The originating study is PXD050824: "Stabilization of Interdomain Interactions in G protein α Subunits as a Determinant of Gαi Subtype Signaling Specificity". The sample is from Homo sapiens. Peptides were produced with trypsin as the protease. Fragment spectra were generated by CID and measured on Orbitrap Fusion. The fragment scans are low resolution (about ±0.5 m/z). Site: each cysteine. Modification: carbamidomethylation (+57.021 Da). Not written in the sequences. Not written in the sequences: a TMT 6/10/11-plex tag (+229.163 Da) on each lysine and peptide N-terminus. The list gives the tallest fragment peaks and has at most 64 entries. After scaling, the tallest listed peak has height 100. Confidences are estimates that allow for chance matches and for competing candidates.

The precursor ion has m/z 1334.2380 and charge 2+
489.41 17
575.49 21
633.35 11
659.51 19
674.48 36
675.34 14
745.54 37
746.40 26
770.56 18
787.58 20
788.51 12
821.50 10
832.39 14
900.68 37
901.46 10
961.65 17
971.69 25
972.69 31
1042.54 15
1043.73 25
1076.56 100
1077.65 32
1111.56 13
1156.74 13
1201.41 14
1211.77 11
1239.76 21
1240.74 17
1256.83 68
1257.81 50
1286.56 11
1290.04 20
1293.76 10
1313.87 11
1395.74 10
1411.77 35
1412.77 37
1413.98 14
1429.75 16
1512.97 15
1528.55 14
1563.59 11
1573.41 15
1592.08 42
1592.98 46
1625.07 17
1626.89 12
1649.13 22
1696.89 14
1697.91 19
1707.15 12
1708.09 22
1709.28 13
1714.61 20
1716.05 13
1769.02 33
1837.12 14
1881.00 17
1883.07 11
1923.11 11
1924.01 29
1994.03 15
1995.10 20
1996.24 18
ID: MTLVASEDYGDTLAAIQGLLK
How sure: 99%
Formula: C113[13C]8H201N25[15N]2O37S | Monoisotopic mass: 2666.4606 Da | Precursor mass error: +0.3 ppm | Organism: Homo sapiens | Observed mass: 2666.461 Da
Assigned peaks: 1076.56 b8, 1256.83 y10, 1257.81 y10 13C, 1592.98 y13 13C, 1592.08 y13, 1412.77 b11 13C, 900.68 y6, 745.54 b5, 674.48 b4, 1411.77 b11, 1077.65 b8 13C, 971.69 y7, 575.49 b3, 1239.76 b9, 1995.10 y17 13C, 787.58 y5, 659.51 y4, 770.56 y5-NH3, 1240.74 b9 13C, 489.41 y2, 1881.00 b16, 961.65 b7, 1994.03 y17, 1696.89 b14, 675.34 b4 13C, 1707.15 y14, 788.51 y5 13C, 1923.11 y16, 1211.77 a9